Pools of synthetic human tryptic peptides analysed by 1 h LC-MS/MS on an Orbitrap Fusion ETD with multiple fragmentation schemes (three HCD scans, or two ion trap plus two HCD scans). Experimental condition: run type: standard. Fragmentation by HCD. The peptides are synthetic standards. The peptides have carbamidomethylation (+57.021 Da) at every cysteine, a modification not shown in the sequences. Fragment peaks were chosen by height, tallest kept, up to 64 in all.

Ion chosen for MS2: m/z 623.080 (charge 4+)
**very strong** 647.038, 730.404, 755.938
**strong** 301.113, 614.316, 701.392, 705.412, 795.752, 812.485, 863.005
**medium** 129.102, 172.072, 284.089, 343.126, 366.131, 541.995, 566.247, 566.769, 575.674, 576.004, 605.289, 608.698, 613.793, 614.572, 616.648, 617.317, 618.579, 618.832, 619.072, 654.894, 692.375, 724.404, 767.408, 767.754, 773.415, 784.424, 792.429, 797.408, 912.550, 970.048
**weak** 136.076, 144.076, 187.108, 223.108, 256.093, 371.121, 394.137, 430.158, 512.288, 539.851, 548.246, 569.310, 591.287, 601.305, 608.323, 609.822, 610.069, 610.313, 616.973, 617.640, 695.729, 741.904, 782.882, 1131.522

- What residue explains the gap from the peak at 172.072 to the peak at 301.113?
  Peak-to-peak difference 129.041; matches glutamate (E), residue mass 129.043.

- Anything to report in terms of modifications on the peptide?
  Nope.

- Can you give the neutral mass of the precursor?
  A neutral mass of 2488.291 Da follows from (m/z − 1.00728) × 4.

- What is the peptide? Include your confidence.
  NGESYDVTLTTTEKPLRKPPSR
Confidence in the match: very strong

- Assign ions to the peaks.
  Y immonium at 136.076, a2 at 144.076, b2 at 172.072, b3-NH3 at 284.089, b3 at 301.113, int SYD at 366.131, b4-NH3 at 371.121, y9^2+ at 539.851, y14^3+ at 541.995, y15^3+ at 575.674, y15^3+ isotope at 576.004, y16^3+ at 608.698, parent-H2O^4+ at 618.579, parent-NH3^4+ at 618.832, y17^3+ at 647.038, y11^2+ at 654.894, y18^3+ at 701.392, y12^2+ at 705.412, y19^3+ at 730.404, y13^2+ at 755.938, y20^3+ at 773.415, y21^3+ at 792.429, y14^2+ at 812.485, y15^2+ at 863.005, y16^2+ at 912.550, y17^2+ at 970.048

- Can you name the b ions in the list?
  b2 and b3.